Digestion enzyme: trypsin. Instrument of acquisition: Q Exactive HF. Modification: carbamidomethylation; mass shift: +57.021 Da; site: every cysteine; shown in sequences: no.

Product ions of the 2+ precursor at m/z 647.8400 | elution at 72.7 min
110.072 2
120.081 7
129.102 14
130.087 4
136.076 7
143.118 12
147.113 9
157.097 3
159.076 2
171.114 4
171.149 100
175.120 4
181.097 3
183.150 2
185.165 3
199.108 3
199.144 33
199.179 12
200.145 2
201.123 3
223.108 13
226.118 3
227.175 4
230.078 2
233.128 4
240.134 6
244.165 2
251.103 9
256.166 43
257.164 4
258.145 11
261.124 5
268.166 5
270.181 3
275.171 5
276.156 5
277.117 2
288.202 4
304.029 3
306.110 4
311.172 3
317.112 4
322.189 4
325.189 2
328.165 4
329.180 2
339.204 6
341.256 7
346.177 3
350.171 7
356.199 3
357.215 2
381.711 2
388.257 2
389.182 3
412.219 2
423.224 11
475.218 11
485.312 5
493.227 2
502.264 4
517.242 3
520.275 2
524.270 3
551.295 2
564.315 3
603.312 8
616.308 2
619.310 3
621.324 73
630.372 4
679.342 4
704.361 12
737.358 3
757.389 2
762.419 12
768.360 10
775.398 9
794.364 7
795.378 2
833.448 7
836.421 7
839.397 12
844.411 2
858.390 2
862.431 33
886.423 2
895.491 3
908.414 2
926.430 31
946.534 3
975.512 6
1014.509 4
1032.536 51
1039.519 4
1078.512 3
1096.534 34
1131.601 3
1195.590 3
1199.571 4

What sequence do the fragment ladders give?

From precursor m/z 647.8400 and charge 2+, the neutral mass comes to 1293.665 Da.

The y-ion series, read from the C-terminus, with a start of 19.018 (water plus a proton):
y1 147.113: +128.095 = K
y2 276.156: +129.043 = E
y3 423.224: +147.068 = F
y4 524.270: +101.046 = T
y5 621.324: +97.054 = P
y6 768.360: +147.036 = M(+15.99)
y7 839.397: +71.037 = A
y8 926.430: +87.033 = S
y9 1039.519: +113.089 = L/I
y10 1096.534: +57.015 = G
From the final y ion to the full peptide (MH+): 198.14 = a mass that would fit V + V

b series read N-terminus first; origin at a proton (1.007):
b2 199.144: +198.137 = a mass that would fit V + V
b3 256.166: +57.022 = G

Result: [198.137 Da]GLSAM[+15.9949]PTFEK, incomplete where a mass is shown. L is written for L/I.

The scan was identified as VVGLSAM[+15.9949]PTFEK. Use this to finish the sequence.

198.137 = VV (calculated 198.137)
Its calculated mass is 1293.664 Da, and the precursor gives 1293.665.

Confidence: 0.99
Annotated peaks: {"171.149": "a2", "621.324": "y5", "1032.536": "y10-64", "256.166": "b3", "1096.534": "y10", "862.431": "y8-64", "199.144": "b2", "926.430": "y8", "129.102": "y1-18", "704.361": "y6-64", "839.397": "y7", "143.118": "internal GL-28", "258.145": "y2-18", "475.218": "internal PTFE", "423.224": "y3", "768.360": "y6", "147.113": "y1", "775.398": "y7-64", "603.312": "y5-18", "120.081": "F immonium", "975.512": "y9-64", "276.156": "y2", "171.114": "internal GL", "130.087": "y1-17", "1039.519": "y9", "328.165": "internal PTF-18", "306.110": "internal SAM[+15.9949]", "1131.601": "y11-64", "524.270": "y4", "181.097": "internal PT-18", "157.097": "internal VG", "270.181": "internal VGL", "199.108": "internal PT", "201.123": "internal LS", "346.177": "internal PTF", "908.414": "y8-18", "329.180": "internal GLSA", "277.117": "internal FE", "357.215": "internal VGLS", "159.076": "internal SA"}